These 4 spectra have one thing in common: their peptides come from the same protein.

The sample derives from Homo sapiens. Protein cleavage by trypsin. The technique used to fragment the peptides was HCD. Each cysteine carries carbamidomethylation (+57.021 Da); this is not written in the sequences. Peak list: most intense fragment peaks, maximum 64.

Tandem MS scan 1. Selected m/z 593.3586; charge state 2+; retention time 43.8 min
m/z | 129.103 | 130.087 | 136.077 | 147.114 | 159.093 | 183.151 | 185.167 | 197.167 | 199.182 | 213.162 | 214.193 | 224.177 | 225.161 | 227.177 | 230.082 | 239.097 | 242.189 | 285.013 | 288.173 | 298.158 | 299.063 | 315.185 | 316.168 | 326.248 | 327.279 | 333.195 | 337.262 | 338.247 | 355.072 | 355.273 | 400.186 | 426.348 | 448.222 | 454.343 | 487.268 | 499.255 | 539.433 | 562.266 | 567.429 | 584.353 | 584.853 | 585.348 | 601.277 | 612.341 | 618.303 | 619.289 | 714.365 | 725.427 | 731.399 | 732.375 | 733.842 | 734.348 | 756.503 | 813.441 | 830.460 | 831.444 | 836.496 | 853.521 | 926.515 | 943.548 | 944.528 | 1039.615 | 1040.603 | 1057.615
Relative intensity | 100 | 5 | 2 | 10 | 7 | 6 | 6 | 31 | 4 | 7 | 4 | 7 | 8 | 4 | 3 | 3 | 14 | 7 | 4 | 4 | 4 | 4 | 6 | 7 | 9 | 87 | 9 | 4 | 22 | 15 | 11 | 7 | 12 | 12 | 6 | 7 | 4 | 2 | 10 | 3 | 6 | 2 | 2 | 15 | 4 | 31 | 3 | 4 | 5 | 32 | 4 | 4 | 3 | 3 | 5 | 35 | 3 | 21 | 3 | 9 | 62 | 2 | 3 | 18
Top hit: KIIVLGNN(deam)WK (prob. 99%)
Identified fragments:
y1 147.114
y2 333.195
y3 448.222
y4 562.266
y5 619.289
y6 732.375
y7 831.444
y8 944.528
y9 1057.615
b2 242.189
b3 355.273
b4 454.343
b5 567.429
b8 853.521
y1-H2O 129.103
y1-NH3 130.087
y2-H2O 315.185
y2-NH3 316.168
b2-H2O 224.177
b2-NH3 225.161
b3-H2O 337.262
b3-NH3 338.247
b8-NH3 836.496
a2 214.193
a3 327.279
a4 426.348
a5 539.433
parent-H2O(2+) 584.353
internal IV-CO 185.167
internal II-CO 199.182
internal IV 213.162
internal II 227.177
internal IIV 326.248
internal LGNN(deam) 400.186
imm(W) 159.093

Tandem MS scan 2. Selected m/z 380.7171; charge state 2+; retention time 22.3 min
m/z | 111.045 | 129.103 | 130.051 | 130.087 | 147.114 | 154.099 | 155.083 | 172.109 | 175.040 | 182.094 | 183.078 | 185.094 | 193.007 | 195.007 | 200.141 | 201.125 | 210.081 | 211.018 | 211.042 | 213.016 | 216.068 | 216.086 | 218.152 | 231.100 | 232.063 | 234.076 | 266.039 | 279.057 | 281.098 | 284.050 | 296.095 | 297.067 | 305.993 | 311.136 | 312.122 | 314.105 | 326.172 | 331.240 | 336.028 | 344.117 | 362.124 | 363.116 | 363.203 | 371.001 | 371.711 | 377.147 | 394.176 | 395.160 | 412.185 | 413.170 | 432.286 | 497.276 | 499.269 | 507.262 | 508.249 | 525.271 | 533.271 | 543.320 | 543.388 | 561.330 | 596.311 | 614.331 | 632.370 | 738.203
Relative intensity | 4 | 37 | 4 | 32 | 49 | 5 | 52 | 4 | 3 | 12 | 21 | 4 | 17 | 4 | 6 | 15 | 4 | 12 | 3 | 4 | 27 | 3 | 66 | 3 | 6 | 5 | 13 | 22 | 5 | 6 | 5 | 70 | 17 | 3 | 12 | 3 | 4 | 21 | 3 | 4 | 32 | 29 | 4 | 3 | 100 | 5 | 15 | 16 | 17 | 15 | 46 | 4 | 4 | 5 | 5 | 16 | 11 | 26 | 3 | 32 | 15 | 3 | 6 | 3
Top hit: QAETLAK (prob. 99%)
Identified fragments:
y1 147.114
y2 218.152
y3 331.240
y4 432.286
y5 561.330
y6 632.370
y1-H2O 129.103
y1-NH3 130.087
y2-H2O 200.141
y2-NH3 201.125
y5-H2O 543.320
b2-H2O 182.094
b2-NH3 183.078
b3-H2O 311.136
b3-NH3 312.122
b4-H2O 412.185
b4-NH3 413.170
b5-H2O 525.271
b6-H2O 596.311
a2 172.109
parent-H2O(2+) 371.711
internal ET 231.100

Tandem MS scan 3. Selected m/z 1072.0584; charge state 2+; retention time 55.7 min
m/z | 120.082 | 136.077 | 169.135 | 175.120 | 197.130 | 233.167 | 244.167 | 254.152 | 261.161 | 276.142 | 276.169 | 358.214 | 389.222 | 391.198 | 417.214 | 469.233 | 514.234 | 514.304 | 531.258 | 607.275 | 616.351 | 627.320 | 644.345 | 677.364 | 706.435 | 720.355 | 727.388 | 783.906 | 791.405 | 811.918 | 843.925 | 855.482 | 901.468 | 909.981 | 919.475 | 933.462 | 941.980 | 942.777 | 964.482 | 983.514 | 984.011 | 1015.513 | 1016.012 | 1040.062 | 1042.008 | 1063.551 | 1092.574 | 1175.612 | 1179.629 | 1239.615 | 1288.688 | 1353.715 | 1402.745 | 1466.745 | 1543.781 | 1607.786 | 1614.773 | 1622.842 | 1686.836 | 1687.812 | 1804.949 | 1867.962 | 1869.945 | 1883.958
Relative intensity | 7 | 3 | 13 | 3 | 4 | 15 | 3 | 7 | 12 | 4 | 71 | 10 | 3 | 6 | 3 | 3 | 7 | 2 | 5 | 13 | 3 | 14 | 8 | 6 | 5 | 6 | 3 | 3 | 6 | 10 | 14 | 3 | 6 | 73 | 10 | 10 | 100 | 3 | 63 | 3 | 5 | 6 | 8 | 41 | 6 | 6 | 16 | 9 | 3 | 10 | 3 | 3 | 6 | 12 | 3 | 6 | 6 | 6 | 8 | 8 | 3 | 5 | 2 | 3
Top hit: LFPVGYNLM(ox)KPFLSEDTR (prob. 99%)
Identified fragments:
y1 175.120
y2 276.169
y3 391.198
y5 607.275
y6 720.355
y8 964.482
y9 1092.574
y10 1239.615
y12 1466.745
y14 1686.836
y14(2+) 843.925
y16(2+) 941.980
y17(2+) 1015.513
b2 261.161
b3 358.214
b5 514.304
b6 677.364
b7 791.405
b10 1179.629
b16 1867.962
y10-CH4SO 1175.612
y12-CH4SO 1402.745
y14-CH4SO(2+) 811.918
y16-CH4SO(2+) 909.981
y16-NH3(2+) 933.462
y17-CH4SO(2+) 983.514
a2 233.167
parent-CH4SO(2+) 1040.062
parent-NH3(2+) 1063.551
internal PV-CO 169.135
internal PV 197.130
internal PVG 254.152
internal M(ox)K 276.142
internal LM(ox)K 389.222
internal PVGY 417.214
internal PVGYN 531.258
internal PVGYNL 644.345
imm(F) 120.082
imm(Y) 136.077
y17-CH4SO(2+)+i 984.011
y17(2+)+i 1016.012

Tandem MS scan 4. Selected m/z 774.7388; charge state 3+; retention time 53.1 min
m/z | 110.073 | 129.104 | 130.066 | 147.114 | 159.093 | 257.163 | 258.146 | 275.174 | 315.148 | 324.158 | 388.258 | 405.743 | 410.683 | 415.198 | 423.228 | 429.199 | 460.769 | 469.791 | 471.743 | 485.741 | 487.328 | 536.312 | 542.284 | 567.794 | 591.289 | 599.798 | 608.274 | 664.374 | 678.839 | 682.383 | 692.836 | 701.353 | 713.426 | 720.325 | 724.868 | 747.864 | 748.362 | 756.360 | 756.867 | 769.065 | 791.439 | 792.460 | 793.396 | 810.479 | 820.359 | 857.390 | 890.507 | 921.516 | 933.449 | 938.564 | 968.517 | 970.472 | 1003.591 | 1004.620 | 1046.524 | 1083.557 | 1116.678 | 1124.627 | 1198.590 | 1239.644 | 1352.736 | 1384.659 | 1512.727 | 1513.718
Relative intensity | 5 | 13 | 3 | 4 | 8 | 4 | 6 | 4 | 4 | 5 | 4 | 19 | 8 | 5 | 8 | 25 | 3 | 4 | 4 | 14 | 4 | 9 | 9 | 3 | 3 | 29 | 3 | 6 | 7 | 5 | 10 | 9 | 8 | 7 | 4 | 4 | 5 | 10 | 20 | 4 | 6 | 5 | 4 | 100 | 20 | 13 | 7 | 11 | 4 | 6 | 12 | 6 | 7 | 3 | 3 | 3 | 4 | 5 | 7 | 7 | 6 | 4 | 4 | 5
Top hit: KTM(ox)DIDHILDWQPPEVIQK (prob. 99%)
Identified fragments:
y1 147.114
y2 275.174
y3 388.258
y4 487.328
y6 713.426
y7 810.479
y7(2+) 405.743
y9 1124.627
y10 1239.644
y11 1352.736
b6 720.325
b7 857.390
b7(2+) 429.199
b8 970.472
b8(2+) 485.741
b9 1083.557
b9(2+) 542.284
b10 1198.590
b10(2+) 599.798
b11 1384.659
b11(2+) 692.836
b12 1512.727
b12(2+) 756.867
y1-H2O 129.104
y2-H2O 257.163
y2-NH3 258.146
y8-NH3 921.516
y8-H2O(2+) 460.769
b7-CH4SO 793.396
b10-NH3(2+) 591.289
b12-H2O(2+) 747.864
parent-NH3(3+) 769.065
internal WQ 315.148
internal PPE 324.158
internal LDW 415.198
internal PPEV 423.228
internal PPEVI 536.312
internal PPEVIQ 664.374
imm(H) 110.073
imm(W) 159.093
b12-H2O(2+)+i 748.362
b12+i 1513.718

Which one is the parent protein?
SEC14-like protein 3 (SEC14L3, Q9UDX4).

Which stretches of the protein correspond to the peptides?
QAETLAK (12-18), KTMDIDHILDWQPPEVIQK (64-82), LFPVGYNLMKPFLSEDTR (197-214), KIIVLGNNWK (216-225).

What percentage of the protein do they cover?
Out of 400 residues, 54; that is 14%.